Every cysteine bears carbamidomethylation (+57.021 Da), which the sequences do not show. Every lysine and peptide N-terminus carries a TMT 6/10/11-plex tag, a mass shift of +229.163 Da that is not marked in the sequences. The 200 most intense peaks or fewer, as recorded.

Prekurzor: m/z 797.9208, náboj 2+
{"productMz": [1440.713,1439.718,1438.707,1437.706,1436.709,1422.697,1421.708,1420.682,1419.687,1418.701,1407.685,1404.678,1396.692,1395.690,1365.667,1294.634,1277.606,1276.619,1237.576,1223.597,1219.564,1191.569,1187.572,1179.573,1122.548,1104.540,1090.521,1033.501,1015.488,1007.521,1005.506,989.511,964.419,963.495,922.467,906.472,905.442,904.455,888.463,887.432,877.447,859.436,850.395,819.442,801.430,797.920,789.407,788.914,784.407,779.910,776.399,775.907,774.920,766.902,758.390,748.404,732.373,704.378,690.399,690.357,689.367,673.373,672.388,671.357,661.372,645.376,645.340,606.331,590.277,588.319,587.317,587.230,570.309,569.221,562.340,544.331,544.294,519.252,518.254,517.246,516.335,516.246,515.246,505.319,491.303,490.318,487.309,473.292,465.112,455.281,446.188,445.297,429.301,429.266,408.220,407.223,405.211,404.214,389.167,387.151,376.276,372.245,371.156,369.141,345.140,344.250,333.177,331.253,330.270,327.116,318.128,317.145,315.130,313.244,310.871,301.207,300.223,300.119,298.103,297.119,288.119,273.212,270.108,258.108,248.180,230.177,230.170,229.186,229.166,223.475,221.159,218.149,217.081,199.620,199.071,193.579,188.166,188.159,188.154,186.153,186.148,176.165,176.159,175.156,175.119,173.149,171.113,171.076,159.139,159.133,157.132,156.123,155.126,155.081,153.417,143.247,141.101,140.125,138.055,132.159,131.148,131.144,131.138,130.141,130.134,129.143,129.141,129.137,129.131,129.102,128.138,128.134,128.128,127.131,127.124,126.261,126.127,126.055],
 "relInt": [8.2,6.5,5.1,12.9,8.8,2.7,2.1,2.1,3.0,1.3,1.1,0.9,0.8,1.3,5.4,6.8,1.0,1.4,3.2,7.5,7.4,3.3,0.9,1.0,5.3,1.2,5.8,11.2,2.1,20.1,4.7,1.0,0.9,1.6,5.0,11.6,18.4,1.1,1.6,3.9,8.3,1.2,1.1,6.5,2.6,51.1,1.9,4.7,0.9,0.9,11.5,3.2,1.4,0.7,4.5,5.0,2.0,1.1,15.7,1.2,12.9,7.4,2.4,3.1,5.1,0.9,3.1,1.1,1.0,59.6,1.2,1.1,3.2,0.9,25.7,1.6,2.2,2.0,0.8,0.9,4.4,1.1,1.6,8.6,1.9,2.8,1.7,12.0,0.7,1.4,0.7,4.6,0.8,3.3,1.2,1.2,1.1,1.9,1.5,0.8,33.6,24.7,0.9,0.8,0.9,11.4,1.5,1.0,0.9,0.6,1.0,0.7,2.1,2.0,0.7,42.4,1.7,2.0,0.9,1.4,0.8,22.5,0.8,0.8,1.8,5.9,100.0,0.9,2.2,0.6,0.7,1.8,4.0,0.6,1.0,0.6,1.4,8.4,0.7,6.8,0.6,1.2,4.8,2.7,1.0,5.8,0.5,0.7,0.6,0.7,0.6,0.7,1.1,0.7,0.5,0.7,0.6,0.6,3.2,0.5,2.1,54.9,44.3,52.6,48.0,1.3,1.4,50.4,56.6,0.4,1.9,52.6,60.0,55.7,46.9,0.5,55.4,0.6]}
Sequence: AATDTSEQGEK (very high)
Molecular formula: C60[13C]8H113N15[15N]2O26
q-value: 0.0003
Measured neutral mass: 1593.827 Da
Order not fixed by the main ion series: none
Identified fragments: 230.17 -> tag ion, 128.13 -> reporter, 588.32 -> b4, 129.13 -> reporter, 127.13 -> reporter, 126.13 -> reporter, 131.14 -> reporter, 128.13 -> reporter, 130.14 -> reporter, 797.92 -> precursor++, 129.14 -> reporter, 130.13 -> reporter, 127.12 -> reporter, 131.14 -> reporter, 301.21 -> b1, 376.28 -> y1, 562.34 -> y3, 372.25 -> b2, 273.21 -> a1, 1007.52 -> y7, 905.44 -> b7, 690.40 -> y4, 689.37 -> b5, 473.29 -> b3, 906.47 -> y6, 776.40 -> b6, 344.25 -> a2, 1033.50 -> b8, 505.32 -> y2, 877.45 -> a7, 1223.60 -> y9, 1219.56 -> b10, 673.37 -> y4-NH3, 1294.63 -> y10, 819.44 -> y5, 1090.52 -> b9, 1122.55 -> y8, 661.37 -> a5, 748.40 -> a6, 788.91 -> precursor-H2O++, 1005.51 -> a8, 445.30 -> a3, 758.39 -> b6-H2O, 217.08 -> int(TD), 887.43 -> b7-H2O, 1191.57 -> a10, 570.31 -> b4-H2O, 671.36 -> b5-H2O, 801.43 -> y5-H2O, 672.39 -> y4-H2O, 131.15 -> reporter, 1015.49 -> b8-H2O, 315.13 -> int(EQG), 300.12 -> int(TDT-H2O), 128.14 -> reporter, 487.31 -> y2-H2O, 544.33 -> y3-H2O, 888.46 -> y6-H2O, 389.17 -> int(ATDT), 129.14 -> reporter, 455.28 -> b3-H2O, 297.12 -> int(EQG-H2O), 1276.62 -> y10-H2O, 129.14 -> reporter, 1104.54 -> y8-H2O, 318.13 -> int(TDT), 989.51 -> y7-H2O, 1277.61 -> y10-NH3, 199.07 -> int(TD-H2O), 345.14 -> int(SEQ), 258.11 -> int(EQ), 270.11 -> int(ATD-H2O), 288.12 -> int(ATD), 446.19 -> int(TSEQ)

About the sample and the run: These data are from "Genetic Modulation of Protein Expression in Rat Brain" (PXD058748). Sampled organism(s): Rattus norvegicus. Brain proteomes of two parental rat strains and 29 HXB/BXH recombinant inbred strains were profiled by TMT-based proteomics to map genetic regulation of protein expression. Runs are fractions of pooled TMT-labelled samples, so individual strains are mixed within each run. The sample: material: whole brain. Enzyme: trypsin. Measured on Orbitrap Fusion (HCD).